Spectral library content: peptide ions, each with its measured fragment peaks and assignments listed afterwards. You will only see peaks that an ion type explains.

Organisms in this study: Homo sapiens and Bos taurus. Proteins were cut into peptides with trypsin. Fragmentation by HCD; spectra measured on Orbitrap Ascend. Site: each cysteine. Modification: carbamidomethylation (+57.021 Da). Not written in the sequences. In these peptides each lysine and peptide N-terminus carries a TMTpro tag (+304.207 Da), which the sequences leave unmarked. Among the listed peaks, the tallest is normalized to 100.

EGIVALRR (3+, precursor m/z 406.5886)
158.090 12 y1-NH3
175.117 100 y1
222.654 7 y3++
258.171 8 y4++
305.214 23 cleaved tag
307.706 15 y5++
314.187 6 y2-NH3
331.217 6 y2
392.756 34 y7++
427.275 15 y3-NH3
434.255 19 b1
491.276 62 b2
498.310 44 y4-NH3
515.337 20 y4
522.324 13 b7++
576.364 16 a3
597.383 26 y5-NH3
604.358 54 b3
614.410 10 y5
703.411 11 b4
767.472 23 y7-NH3
Confidence: secure, 99%

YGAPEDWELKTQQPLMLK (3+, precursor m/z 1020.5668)
305.212 45 cleaved tag
451.316 100 y1
468.272 29 b1
525.300 16 b2
564.402 17 y2
596.333 32 b3
695.429 19 y3
899.481 18 b10++
904.569 17 y10++
905.579 61 y5
937.462 29 b6
1078.055 33 b13++
1262.727 19 y8
Confidence: secure, 99%

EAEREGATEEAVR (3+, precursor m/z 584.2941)
158.091 23 y1-NH3
175.118 100 y1
257.159 8 y2-NH3
305.211 6 cleaved tag
345.222 35 y3
395.721 17 b4++
416.206 6 y11+++
434.251 19 b1
474.259 25 y4
505.289 16 b2
550.770 6 y10-NH3++
559.280 23 y10++
578.300 12 parent-H2O+++
578.624 19 parent-NH3+++
603.302 10 y5
634.323 16 b3
639.311 21 b9++
659.324 34 y12++
703.835 43 b10++
704.336 45 b10++ M+1
739.351 54 b11++
773.397 11 b4-NH3
775.392 16 y7
788.896 25 b12++
832.411 27 y8
943.434 6 y9-H2O
961.450 20 y9
Confidence: secure, 99%

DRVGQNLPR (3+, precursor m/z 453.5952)
158.091 46 y1-NH3
175.117 100 y1
255.144 70 y2-NH3
272.169 76 y2
392.222 31 y7++
470.273 71 y8++
684.371 49 y6
Confidence: secure, 99%